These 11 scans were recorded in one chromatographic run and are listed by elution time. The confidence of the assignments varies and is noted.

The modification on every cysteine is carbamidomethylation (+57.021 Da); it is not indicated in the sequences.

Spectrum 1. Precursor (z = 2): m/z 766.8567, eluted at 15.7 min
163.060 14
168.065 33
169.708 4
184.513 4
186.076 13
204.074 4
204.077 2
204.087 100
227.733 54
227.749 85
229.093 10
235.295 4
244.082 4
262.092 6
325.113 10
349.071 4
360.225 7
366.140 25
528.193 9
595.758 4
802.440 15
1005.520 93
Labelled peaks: nothing assigned
Match: unidentified

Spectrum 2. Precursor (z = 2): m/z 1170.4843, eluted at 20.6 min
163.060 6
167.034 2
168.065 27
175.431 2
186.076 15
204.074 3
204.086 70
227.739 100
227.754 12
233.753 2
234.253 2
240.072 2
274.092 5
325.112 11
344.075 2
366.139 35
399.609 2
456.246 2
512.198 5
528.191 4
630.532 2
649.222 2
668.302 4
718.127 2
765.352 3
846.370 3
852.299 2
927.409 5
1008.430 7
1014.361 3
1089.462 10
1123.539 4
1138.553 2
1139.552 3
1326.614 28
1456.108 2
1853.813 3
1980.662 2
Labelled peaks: nothing assigned
Match: none found

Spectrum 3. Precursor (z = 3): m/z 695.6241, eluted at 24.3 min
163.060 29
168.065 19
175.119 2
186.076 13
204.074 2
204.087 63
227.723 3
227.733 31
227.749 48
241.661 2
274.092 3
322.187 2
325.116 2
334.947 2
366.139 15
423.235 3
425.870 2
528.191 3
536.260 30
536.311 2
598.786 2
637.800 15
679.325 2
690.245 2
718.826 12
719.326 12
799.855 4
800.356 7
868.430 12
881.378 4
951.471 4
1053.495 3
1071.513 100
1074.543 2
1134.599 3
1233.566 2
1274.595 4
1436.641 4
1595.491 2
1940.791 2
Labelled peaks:
168.065 ox HexNAc-2H2O
175.119 y1
186.076 ox HexNAc-H2O
204.087 ox HexNAc
322.187 y2
366.139 ox HexHexNAc
423.235 y3
528.191 ox Hex2HexNAc
536.311 y4
718.826 Y2+Fuc(2+)
719.326 Y2+Fuc(2+) M+1
1233.566 Y1+Fuc
1436.641 Y2+Fuc
Match: M(ox)SN(HexNAc2Hex4Fuc1)ITFR - 90%
Precursor mass error: +0.2 ppm

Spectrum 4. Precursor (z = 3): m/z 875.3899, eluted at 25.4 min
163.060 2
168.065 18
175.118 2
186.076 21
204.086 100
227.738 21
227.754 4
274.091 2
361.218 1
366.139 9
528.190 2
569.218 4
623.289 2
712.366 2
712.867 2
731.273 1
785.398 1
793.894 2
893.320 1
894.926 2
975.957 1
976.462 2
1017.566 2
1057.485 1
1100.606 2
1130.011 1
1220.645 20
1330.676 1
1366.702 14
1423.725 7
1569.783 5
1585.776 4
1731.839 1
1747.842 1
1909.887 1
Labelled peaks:
168.065 ox HexNAc-2H2O
175.118 y1
186.076 ox HexNAc-H2O
204.086 ox HexNAc
361.218 y3
366.139 ox HexHexNAc
528.190 ox Hex2HexNAc
712.366 Y2(2+)
712.867 Y2(2+) M+1
785.398 Y2+Fuc(2+)
1017.566 Y0
1220.645 Y1
1366.702 Y1+Fuc
1423.725 Y2
1569.783 Y2+Fuc
1585.776 Y3
1747.842 Y4
1909.887 Y5
Match: AN(HexNAc4Hex4Fuc1)STGILSVR - 90%
Precursor mass error: -0.1 ppm

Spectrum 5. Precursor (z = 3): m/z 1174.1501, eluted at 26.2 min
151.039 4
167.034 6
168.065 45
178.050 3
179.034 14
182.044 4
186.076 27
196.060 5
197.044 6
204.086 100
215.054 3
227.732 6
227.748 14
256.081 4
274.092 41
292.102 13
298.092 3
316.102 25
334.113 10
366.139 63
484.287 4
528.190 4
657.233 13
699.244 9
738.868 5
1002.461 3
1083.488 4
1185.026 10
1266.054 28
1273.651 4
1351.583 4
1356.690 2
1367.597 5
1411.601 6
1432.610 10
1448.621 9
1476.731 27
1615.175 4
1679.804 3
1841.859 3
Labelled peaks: nothing assigned
Match: not identified

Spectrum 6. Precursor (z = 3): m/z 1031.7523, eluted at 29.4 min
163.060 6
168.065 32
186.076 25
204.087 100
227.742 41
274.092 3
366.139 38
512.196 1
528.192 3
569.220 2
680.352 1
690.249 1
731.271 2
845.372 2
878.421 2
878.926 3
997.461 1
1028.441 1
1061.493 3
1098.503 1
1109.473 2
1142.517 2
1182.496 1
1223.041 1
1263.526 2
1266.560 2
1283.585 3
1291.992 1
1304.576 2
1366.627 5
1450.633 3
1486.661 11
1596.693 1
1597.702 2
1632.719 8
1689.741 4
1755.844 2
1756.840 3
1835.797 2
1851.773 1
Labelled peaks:
168.065 ox HexNAc-2H2O
186.076 ox HexNAc-H2O
204.087 ox HexNAc
366.139 ox HexHexNAc
512.196 ox HexHexNAcFuc
528.192 ox Hex2HexNAc
680.352 y5
845.372 Y2(2+)
997.461 y8
1098.503 y9
1109.473 b10
1283.585 Y0
1486.661 Y1
1632.719 Y1+Fuc
1689.741 Y2
1835.797 Y2+Fuc
1851.773 Y3
Match: N(HexNAc5Hex4Fuc1)ATGMEVGWYR - 90%
Precursor mass error: -2.4 ppm

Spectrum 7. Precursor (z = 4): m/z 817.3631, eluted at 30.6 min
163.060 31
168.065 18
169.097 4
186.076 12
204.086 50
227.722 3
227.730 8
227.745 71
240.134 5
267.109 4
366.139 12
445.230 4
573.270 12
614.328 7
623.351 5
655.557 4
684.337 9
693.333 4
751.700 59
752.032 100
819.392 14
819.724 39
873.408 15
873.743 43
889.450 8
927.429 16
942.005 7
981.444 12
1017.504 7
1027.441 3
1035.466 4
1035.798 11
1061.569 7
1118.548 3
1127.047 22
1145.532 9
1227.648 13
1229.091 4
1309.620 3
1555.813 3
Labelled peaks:
168.065 ox HexNAc-2H2O
186.076 ox HexNAc-H2O
204.086 ox HexNAc
267.109 b2
366.139 ox HexHexNAc
445.230 y7(2+)
614.328 y10(2+)
623.351 y5
751.700 Y1(3+)
752.032 Y1(3+) M+1
819.392 Y2(3+)
819.724 Y2(3+) M+1
873.408 Y3(3+)
873.743 Y3(3+) M+1
889.450 y7
927.429 Y4(3+)
981.444 Y5(3+)
1017.504 y8
1127.047 Y1(2+)
1227.648 y10
1309.620 Y3(2+)
1555.813 y13
Match: HEN(HexNAc2Hex5)NTNLPIQHEFSLTR - 90%
Precursor mass error: -0.7 ppm

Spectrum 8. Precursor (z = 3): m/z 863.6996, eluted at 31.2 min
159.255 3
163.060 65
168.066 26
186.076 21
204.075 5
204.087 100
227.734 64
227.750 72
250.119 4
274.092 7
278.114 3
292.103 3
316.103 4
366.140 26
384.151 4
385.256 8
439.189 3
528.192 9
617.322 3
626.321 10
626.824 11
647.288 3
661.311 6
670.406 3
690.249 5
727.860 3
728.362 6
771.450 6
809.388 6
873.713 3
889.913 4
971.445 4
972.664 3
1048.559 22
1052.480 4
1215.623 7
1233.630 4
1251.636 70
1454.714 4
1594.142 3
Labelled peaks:
168.066 ox HexNAc-2H2O
186.076 ox HexNAc-H2O
204.087 ox HexNAc
250.119 a2
278.114 b2
366.140 ox HexHexNAc
385.256 y3
528.192 ox Hex2HexNAc
626.321 Y1(2+)
626.824 Y1(2+) M+1
647.288 b5-NH3
670.406 y5
727.860 Y2(2+)
771.450 y6
889.913 Y4(2+)
1048.559 Y0
1251.636 Y1
1454.714 Y2
Match: NYTWVPIR with an N-glycan of about 1541 Da, composition not settled - 90%

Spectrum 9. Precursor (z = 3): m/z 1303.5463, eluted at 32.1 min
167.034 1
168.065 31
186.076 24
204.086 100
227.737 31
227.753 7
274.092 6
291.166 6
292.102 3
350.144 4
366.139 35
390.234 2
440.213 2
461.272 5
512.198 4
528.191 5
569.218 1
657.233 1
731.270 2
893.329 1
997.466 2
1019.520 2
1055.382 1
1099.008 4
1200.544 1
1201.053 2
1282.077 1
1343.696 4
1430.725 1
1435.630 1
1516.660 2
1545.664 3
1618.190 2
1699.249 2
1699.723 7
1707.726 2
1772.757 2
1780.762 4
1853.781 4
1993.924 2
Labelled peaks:
168.065 ox HexNAc-2H2O
186.076 ox HexNAc-H2O
204.086 ox HexNAc
291.166 y3
366.139 ox HexHexNAc
390.234 y4
440.213 internal-PNLD
461.272 y5
512.198 ox HexHexNAcFuc
528.191 ox Hex2HexNAc
731.270 b7-NH3
997.466 Y0(2+)
1019.520 y10
1099.008 Y1(2+)
1200.544 Y2(2+)
1201.053 Y2(2+) M+1
1343.696 y13
1430.725 y14
1993.924 Y0
Match: TNSTCSPNLDACLVAVSGK plus an N-glycan near 1915 Da; its composition is open - 90%

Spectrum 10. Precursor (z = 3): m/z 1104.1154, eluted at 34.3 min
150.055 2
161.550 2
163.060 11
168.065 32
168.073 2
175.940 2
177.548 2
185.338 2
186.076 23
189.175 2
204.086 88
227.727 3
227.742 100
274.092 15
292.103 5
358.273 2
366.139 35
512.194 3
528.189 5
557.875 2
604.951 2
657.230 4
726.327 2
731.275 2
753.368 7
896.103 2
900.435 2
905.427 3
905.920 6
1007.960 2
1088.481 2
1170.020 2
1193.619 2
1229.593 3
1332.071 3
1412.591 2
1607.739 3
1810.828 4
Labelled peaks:
168.065 ox HexNAc-2H2O
186.076 ox HexNAc-H2O
204.086 ox HexNAc
366.139 ox HexHexNAc
528.189 ox Hex2HexNAc
753.368 y6
900.435 y7
905.920 Y1(2+)
1088.481 Y3(2+)
1229.593 y10
1607.739 Y0
1810.828 Y1
Match: YTNESLFPGYNFR with an N-glycan of about 1703 Da, composition not settled - 90%

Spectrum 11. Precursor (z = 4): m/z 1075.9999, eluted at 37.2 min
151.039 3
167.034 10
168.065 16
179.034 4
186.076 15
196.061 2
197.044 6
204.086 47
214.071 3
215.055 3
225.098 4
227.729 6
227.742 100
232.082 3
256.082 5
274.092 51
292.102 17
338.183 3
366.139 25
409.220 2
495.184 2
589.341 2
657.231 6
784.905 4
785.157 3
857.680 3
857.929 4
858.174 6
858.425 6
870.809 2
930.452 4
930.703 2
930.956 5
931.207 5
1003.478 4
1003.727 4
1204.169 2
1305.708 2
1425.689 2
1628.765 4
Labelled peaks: nothing assigned
Match: no reliable match

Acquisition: For digestion, trypsin was used. Fragmentation mode: HCD.